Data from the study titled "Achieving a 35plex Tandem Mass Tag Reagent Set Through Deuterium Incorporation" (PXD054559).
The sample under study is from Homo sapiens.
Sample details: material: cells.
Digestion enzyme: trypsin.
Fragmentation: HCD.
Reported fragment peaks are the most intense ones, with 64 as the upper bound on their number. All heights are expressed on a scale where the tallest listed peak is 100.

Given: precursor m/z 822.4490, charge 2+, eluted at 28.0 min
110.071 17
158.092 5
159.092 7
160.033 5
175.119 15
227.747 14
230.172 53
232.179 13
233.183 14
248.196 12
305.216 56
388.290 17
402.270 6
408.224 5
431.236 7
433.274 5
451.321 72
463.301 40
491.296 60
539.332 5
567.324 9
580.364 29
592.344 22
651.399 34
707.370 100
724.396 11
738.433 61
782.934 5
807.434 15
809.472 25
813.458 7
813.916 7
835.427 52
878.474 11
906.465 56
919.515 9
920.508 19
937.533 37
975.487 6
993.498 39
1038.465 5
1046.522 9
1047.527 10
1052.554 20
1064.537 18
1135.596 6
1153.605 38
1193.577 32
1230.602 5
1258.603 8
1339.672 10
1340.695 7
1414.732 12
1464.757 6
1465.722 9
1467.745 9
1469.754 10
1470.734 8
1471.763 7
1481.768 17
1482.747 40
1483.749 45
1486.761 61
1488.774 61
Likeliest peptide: [+304.2071]-WTDQASAEK[+304.2071]
Conf.: 0.99
Other contenders: none found
PTMs: a TMTpro tag on the N-terminus and a TMTpro tag on K9 | Formula: C60[13C]14H116N14[15N]4O23 | Mass error: +1.4 ppm | Cleavages seen: 8 of 8 | Stretches of unproven order: none
Annotation: 159.092 = immonium W, 305.216 = cleaved tag, 451.321 = y1, 463.301 = a1, 491.296 = b1, 580.364 = y2, 592.344 = b2, 651.399 = y3, 707.370 = b3, 738.433 = y4, 807.434 = a4, 809.472 = y5, 835.427 = b4, 878.474 = a5, 906.465 = b5, 919.515 = y6-H2O, 920.508 = y6-NH3, 937.533 = y6, 975.487 = b6-H2O, 993.498 = b6, 1046.522 = b7-H2O, 1047.527 = b7-H2O M+1, 1052.554 = y7, 1064.537 = b7, 1135.596 = y8-H2O, 1153.605 = y8, 1193.577 = b8